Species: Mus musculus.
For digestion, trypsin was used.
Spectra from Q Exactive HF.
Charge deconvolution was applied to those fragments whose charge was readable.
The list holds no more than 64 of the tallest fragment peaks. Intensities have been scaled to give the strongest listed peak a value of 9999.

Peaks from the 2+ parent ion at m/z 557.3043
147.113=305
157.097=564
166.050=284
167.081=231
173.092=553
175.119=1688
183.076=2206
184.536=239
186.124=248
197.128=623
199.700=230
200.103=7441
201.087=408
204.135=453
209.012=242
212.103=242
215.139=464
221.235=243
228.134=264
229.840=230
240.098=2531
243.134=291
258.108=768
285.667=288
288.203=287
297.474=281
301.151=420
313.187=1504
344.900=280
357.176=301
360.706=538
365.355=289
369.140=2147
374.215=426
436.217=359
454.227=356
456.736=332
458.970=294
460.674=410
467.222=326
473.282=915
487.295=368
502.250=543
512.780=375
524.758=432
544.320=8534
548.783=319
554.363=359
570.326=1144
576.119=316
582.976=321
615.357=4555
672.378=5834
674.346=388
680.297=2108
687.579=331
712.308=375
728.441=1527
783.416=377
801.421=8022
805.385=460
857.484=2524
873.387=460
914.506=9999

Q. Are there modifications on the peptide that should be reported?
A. None to report.

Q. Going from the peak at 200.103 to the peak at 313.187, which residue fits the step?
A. A difference of 113.084 is observed; it matches leucine or isoleucine (L/I), residue mass 113.084.

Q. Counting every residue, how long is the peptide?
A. 11 residues in total.

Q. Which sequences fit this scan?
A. {"AQLEQGGAALR": 0.99}

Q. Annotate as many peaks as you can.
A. 914.506 y9, 544.320 y6, 801.421 y8, 200.103 b2, 672.378 y7, 240.098 internal EQ-H2O, 183.076 b2-NH3, 175.119 y1, 313.187 b3, 258.108 internal EQ, 215.139 internal LE-CO, 783.416 y8-H2O, 512.780 y10-H2O(2+), 487.295 y5, 243.134 internal LE, 288.203 y2

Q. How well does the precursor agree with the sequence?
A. The calculated m/z equals 557.3042; accordingly, the error equals +0.2 ppm.

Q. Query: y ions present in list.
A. y1, y2, y5, y6, y7, y8 and y9.

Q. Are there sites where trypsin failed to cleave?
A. None present.